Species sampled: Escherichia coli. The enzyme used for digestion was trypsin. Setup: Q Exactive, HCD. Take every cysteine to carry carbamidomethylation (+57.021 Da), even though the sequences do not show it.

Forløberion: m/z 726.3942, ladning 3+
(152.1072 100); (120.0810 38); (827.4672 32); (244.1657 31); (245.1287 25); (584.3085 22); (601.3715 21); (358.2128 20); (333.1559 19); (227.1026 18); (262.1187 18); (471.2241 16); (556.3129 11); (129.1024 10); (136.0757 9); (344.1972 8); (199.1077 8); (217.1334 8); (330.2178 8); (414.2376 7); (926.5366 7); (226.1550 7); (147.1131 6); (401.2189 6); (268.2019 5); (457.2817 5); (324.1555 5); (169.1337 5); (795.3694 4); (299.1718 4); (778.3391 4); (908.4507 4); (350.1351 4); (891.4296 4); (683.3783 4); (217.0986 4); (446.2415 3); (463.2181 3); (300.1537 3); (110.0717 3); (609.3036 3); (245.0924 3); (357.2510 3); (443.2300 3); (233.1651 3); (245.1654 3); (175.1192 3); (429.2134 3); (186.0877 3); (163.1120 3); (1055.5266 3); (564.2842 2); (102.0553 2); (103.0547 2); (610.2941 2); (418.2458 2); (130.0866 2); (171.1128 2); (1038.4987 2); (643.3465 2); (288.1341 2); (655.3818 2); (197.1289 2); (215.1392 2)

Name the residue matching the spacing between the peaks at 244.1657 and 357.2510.
That is a gap of 113.0853, so it matches leucine or isoleucine (L/I) (residue mass 113.0841).

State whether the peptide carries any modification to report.
Yes, specifically crotonylation on K10.

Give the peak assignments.
147.1131 y1 +K, 244.1657 y2 +P, 357.2510 y3 +I, 601.3715 y5 +PF, 827.4672 y7 +PE, 414.2376 y7 2+, 926.5366 y8 +V, 262.1187 b2 +FN, 333.1559 b3 +A, 446.2415 b4 +L, 609.3036 b5 +Y, 795.3694 b7 +GE, 908.4507 b8 +I, 1055.5266 b9 +F, 129.1024 y1-H2O, 130.0866 y1-NH3, 226.1550 y2-H2O, 245.0924 b2-NH3, 429.2134 b4-NH3, 778.3391 b7-NH3, 891.4296 b8-NH3, 1038.4987 b9-NH3, 418.2458 a4, 299.1718 internal NAL, 300.1537 internal GEI, 324.1555 internal PEP, 350.1351 internal YGE, 358.2128 internal PFI, 457.2817 internal IFK(cr), 463.2181 internal LYGE, 471.2241 internal PEPF, 584.3085 internal PEPFI, 102.0553 imm. E, 120.0810 imm. F, 136.0757 imm. Y

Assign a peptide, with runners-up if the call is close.
FNALYGEIFK(cr)VPEPFIPK - 0.99

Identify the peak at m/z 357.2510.
m/z 357.2510: y3, the last 3 residues (IPK), charge 1+.